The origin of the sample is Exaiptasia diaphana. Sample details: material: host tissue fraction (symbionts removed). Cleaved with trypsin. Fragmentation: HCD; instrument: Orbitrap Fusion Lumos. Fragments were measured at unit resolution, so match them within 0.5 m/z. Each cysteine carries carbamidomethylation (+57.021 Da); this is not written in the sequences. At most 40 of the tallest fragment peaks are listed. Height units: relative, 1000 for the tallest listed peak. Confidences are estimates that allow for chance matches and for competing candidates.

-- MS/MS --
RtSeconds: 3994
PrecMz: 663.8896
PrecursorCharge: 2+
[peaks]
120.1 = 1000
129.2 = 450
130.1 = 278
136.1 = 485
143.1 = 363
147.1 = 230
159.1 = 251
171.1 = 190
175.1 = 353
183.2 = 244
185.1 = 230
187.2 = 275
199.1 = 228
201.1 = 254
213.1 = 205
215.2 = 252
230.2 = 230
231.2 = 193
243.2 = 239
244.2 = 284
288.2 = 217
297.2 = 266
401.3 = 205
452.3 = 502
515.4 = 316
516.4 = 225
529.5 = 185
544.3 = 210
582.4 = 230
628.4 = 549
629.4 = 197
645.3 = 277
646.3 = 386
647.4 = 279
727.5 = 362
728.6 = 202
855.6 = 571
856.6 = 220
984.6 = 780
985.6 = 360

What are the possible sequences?
#1 AGTIEQVLNILR [very strong, 99%]

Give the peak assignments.
175.1 = y1; 288.2 = y2; 401.3 = y3; 515.4 = y4; 628.4 = y5; 727.5 = y6; 855.6 = y7; 984.6 = y8; 129.2 = b2; 230.2 = b3; 582.4 = b6-H2O; 629.4 = y5 M+1; 728.6 = y6 M+1; 856.6 = y7 M+1; 985.6 = y8 M+1

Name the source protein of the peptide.
Calponin-homology (CH) domain-containing protein (A0A913XGG6), residues 107 to 118.

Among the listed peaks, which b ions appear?
b2 and b3.

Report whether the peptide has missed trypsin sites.
No site was missed.